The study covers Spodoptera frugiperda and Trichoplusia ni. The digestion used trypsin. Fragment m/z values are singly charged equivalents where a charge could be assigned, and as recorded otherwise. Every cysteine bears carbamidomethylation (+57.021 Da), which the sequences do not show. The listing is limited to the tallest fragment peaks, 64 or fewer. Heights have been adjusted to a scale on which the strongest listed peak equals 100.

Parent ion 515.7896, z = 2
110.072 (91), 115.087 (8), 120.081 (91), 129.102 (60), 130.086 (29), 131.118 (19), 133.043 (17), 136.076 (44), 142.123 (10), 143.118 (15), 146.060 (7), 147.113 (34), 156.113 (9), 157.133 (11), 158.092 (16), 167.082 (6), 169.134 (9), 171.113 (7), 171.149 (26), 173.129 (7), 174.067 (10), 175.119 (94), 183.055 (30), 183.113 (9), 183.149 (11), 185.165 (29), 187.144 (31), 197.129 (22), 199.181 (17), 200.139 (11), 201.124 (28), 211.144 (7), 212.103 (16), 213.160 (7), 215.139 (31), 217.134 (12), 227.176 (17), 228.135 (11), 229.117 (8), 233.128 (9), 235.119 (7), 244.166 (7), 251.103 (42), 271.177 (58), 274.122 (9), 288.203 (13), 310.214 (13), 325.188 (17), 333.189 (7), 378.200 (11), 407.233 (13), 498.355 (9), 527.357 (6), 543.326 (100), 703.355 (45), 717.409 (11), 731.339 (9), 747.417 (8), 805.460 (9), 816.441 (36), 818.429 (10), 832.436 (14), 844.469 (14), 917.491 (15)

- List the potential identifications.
  LTLCPLTGR
Conf.: 0.99
Runners-up: -

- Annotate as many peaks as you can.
  133.04: C(cam) immonium
158.09: y1-NH3
175.12: y1
187.14: a2
197.13: b2-H2O
215.14: b2
310.21: b3-H2O
333.19: y3
543.33: y5
703.36: y6
816.44: y7
917.49: y8

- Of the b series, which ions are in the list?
  b2.

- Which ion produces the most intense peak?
  Identity of m/z 543.326: y5 - the last 5 residues (PLTGR), charge 1+.

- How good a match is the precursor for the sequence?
  The calculated m/z comes out at 515.7893, for an error of +0.5 ppm.